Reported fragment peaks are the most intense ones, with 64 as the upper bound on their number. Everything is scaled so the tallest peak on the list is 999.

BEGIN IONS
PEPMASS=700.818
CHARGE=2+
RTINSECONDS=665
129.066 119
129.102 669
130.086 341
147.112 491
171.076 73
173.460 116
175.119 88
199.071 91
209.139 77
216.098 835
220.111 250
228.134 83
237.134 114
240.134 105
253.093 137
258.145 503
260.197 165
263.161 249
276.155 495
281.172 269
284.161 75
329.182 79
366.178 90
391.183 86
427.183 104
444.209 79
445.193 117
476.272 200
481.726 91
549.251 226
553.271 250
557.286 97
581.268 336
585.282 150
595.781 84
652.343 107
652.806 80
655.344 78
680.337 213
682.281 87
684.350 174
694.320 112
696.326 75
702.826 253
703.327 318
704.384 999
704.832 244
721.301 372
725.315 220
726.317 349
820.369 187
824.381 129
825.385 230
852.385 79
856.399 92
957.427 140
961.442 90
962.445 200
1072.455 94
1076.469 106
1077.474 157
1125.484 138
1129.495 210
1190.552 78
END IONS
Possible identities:
1) TNLDHVGDGTDEK, 99%
Mods: none | Calculated monoisotopic mass: 1399.6216 Da | Share of listed intensity explained: 46% | Cleavages seen: 9 of 12 | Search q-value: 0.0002 | Neutral mass: 1399.621 Da
Identified fragments:
129.10,y(1)-H2O
130.09,y(1)-NH3
147.11,y(1)
199.07,b(2)-NH3
216.10,b(2)
258.15,y(2)-H2O
276.16,y(2)
329.18,b(3)
366.18,internal-LDH
391.18,y(3)
427.18,b(4)-NH3
444.21,b(4)
549.25,y(5)
553.27,a(5)
581.27,b(5)
652.34,a(6)
680.34,b(6)
721.30,y(7)
820.37,y(8)
852.39,b(8)
957.43,y(9)
1072.46,y(10)
1125.48,b(11)

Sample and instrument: Proteolysis: trypsin. Note that the data were acquired on Orbitrap Fusion with HCD fragmentation.